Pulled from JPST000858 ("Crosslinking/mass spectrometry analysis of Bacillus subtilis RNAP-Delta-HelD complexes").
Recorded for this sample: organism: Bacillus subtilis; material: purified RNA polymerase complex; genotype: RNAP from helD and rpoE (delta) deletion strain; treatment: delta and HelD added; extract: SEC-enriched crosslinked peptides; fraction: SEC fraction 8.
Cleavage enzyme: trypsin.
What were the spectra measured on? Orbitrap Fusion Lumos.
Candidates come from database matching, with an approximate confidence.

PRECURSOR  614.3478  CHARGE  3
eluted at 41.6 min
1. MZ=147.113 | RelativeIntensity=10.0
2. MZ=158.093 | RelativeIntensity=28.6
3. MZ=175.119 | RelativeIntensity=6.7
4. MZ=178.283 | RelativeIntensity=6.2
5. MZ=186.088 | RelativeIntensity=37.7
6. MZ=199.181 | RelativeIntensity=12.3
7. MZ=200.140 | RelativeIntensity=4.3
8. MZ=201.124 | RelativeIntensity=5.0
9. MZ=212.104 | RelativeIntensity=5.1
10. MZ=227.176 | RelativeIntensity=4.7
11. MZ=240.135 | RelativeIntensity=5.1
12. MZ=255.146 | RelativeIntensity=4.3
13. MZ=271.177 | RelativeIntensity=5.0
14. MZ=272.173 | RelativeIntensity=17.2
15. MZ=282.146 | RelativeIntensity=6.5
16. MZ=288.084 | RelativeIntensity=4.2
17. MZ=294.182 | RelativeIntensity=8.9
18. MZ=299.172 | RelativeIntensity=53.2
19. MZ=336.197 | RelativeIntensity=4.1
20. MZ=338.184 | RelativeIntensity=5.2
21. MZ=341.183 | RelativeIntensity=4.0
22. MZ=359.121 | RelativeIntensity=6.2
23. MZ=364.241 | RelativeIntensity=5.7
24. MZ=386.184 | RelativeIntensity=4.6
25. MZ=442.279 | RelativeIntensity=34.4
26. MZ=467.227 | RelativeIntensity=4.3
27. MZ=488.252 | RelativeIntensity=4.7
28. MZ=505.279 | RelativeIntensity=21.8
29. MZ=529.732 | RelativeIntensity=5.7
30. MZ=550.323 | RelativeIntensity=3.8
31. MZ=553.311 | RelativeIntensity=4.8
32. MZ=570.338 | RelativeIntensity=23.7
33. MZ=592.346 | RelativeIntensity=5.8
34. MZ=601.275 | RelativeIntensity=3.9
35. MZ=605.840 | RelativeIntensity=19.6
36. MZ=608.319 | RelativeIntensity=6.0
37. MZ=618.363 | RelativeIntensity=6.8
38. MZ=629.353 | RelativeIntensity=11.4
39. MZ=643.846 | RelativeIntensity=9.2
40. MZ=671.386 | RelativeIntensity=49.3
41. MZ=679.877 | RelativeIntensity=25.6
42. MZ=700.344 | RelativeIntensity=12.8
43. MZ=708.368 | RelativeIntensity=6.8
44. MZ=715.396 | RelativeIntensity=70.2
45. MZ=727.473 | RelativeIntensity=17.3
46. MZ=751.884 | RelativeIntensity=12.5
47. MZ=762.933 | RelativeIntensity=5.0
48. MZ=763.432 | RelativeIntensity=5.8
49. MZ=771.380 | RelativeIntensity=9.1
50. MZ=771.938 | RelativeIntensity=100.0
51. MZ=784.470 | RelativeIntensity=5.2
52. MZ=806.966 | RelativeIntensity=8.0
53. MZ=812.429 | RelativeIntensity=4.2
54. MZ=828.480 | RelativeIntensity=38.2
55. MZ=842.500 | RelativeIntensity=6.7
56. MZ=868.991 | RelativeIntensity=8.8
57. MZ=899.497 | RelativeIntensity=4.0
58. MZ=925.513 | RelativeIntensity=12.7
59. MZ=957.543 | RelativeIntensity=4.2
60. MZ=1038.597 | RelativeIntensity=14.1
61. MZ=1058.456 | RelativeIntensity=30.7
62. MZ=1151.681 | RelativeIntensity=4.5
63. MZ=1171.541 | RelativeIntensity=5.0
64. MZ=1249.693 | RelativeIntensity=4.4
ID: NAIIATGSRPIEIPNFK, uncertain; else NAIIATGSRPIELPNFK, uncertain
Annotated peaks under the best match:
  147.113 y1
  158.093 a2
  186.088 b2
  199.181 int II-CO
  212.104 int PN
  227.176 int II
  271.177 a3
  282.146 b3-NH3
  294.182 y2
  299.172 b3
  488.252 y4-NH3
  505.279 y4
  550.323 int PIEIP
  618.363 y5
  629.353 y11^2
  679.877 y12^2
  715.396 y13^2
  762.933 y14-H2O^2
  763.432 y14-NH3^2
  771.938 y14^2
  828.480 y15^2
  957.543 y8